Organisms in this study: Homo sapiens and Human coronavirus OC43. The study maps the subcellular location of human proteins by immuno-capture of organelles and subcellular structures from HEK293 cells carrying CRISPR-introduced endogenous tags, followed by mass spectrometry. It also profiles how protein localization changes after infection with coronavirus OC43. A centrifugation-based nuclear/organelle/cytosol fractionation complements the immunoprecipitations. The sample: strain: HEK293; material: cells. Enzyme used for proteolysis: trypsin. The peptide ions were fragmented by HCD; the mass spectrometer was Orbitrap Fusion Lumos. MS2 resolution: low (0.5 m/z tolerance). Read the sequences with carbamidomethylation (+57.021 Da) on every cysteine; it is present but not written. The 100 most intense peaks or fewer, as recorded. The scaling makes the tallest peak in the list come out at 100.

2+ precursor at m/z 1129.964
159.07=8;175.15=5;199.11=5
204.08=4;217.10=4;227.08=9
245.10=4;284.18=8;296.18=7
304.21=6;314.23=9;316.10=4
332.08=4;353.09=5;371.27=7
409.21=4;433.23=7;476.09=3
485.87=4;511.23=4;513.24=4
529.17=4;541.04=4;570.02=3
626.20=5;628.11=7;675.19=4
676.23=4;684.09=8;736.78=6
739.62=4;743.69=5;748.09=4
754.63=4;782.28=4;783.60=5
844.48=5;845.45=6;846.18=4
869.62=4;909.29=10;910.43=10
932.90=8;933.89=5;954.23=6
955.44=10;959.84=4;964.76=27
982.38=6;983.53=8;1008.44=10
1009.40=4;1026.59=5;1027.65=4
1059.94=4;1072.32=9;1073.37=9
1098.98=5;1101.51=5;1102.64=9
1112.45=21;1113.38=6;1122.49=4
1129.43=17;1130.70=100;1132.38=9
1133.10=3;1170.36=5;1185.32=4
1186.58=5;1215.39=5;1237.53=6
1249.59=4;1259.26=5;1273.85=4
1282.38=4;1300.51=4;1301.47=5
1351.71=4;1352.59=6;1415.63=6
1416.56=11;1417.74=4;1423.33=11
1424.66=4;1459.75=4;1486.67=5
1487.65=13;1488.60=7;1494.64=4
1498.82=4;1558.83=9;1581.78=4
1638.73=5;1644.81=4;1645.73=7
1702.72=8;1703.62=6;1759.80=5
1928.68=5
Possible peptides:
- DESPEGSAADDLYSM[+15.9949]LEEER [0.99]
Modified residues: oxidation on M15 | Chemical formula: C91H139N23O42S | Theoretical neutral mass: 2257.9169 Da | Order not fixed by the main ion series: D1-E2, P4-G6, S7-A8, S14-M15, L16-E17
Peak assignments: y1 (175.15); a2 (217.10); b2-H2O (227.08); b2 (245.10); b3-H2O (314.23); b3 (332.08); y3 (433.23); y5 (675.19); b9 (844.48); y7 (909.29); y17++ (964.76); y8 (1072.32); y9 (1185.32); y10 (1300.51); y11 (1415.63); y12 (1486.67); y14 (1644.81)